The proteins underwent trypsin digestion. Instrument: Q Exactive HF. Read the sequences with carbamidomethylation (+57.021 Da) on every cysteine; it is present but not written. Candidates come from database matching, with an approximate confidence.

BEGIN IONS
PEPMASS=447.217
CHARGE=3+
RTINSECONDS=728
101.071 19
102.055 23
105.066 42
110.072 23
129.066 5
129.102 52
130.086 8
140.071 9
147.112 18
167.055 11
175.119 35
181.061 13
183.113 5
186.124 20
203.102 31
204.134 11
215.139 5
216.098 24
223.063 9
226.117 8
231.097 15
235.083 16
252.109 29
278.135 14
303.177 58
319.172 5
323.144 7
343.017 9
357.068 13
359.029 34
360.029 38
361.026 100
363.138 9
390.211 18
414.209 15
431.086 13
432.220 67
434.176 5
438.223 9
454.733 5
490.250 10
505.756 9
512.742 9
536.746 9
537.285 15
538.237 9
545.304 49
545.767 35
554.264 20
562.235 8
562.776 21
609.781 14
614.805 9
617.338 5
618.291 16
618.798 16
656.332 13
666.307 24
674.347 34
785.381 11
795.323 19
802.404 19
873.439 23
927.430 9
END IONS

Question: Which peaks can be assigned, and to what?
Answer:
ion	m/z
imm. Q	101.071
imm. E	102.055
imm. H	110.072
y(1)	175.119
b(2)	216.098
y(2)	303.177
int NHA	323.144
y(3)-18	414.209
y(3)	432.220
y(8)^2+	505.756
b(5)	538.237
y(4)	545.304
y(9)-17^2+	554.264
y(9)^2+	562.776
y(10)-17^2+	618.291
y(10)-17^2+ isotope	618.798
y(5)-18	656.332
y(5)	674.347
y(6)-17	785.381
y(6)	802.404
y(7)	873.439

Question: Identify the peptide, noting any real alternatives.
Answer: {"SQNHAQELEQR": "confident"}

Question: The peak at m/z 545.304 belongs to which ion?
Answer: m/z 545.304 represents y(4), namely the last 4 residues (LEQR), charge 1+.